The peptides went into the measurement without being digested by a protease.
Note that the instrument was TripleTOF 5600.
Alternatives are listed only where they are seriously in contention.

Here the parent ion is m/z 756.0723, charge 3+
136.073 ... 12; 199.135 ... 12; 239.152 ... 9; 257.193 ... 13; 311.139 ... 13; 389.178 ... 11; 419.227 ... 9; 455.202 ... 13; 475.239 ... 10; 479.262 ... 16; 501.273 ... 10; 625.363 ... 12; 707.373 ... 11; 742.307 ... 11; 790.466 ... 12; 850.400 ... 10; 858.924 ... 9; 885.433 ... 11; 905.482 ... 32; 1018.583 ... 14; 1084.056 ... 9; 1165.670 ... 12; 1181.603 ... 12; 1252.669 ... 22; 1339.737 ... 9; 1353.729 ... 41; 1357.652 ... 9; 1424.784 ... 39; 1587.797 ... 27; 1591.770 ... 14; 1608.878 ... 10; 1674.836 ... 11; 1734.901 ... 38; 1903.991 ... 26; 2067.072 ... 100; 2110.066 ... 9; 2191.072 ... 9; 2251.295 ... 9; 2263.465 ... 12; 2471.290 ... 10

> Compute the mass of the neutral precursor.
Take the m/z, subtract 1.00728, multiply what remains by 3, and you get 2265.195 Da.

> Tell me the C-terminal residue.
Lysine, i.e. K.

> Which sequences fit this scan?
VVYGIFYATSFLDLYRNPK
Match confidence: secure, 99%

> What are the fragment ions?
136.073 is Y immonium, 311.139 is internal-FY, 419.227 is b4, 501.273 is y8-NH3++, 790.466 is y6, 858.924 is y14-H2O++, 905.482 is y7, 1018.583 is y8, 1084.056 is y18++, 1165.670 is y9, 1252.669 is y10, 1353.729 is y11, 1424.784 is y12, 1587.797 is y13, 1734.901 is y14

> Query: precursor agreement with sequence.
That is an error of +5.1 ppm, since the calculated m/z is 756.0684.

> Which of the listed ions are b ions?
b4.